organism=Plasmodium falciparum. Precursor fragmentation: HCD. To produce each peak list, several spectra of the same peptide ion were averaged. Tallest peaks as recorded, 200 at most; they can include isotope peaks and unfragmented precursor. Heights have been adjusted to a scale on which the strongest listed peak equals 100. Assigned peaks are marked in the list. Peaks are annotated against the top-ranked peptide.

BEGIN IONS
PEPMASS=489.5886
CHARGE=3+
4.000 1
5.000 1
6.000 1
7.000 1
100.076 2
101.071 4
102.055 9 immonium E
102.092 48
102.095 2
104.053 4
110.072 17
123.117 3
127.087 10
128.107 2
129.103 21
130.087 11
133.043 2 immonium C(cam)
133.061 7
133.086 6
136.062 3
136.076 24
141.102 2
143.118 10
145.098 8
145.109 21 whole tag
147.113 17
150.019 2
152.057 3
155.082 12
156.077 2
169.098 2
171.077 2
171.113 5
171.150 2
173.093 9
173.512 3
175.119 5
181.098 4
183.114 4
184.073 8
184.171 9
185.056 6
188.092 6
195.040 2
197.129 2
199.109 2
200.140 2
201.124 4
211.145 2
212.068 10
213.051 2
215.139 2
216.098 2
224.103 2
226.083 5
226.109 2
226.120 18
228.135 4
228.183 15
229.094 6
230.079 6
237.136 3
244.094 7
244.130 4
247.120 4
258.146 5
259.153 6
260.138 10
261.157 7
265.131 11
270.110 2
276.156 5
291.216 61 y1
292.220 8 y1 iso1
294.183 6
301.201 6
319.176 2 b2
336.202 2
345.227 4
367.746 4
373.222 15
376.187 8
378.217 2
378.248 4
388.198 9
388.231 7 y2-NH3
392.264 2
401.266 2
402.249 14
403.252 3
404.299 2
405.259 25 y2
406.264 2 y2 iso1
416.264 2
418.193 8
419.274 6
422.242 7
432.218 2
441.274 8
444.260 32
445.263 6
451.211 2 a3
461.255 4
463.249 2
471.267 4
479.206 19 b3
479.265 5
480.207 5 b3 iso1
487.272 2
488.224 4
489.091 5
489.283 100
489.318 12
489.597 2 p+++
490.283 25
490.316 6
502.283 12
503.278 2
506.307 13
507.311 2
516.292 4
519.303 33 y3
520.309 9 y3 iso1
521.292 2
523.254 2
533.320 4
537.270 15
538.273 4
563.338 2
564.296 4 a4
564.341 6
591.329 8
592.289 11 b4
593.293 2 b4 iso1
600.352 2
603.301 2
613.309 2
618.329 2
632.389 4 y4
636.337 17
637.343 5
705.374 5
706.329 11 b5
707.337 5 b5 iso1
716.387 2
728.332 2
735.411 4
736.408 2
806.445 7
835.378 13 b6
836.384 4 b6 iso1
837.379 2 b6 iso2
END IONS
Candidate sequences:
1. [+144.1021]-SSC[+57.0215]LNEINNK[+144.1021] (confidence 99%)
Mods: an iTRAQ 4-plex tag on the N-terminus, carbamidomethylation on C3 and an iTRAQ 4-plex tag on K10
Molecular formula: C54[13C]6H103N17[15N]2O21S
Calculated mass: 1465.7439 Da
Matched intensity: 23%
Backbone bonds with an ion: 8 of 9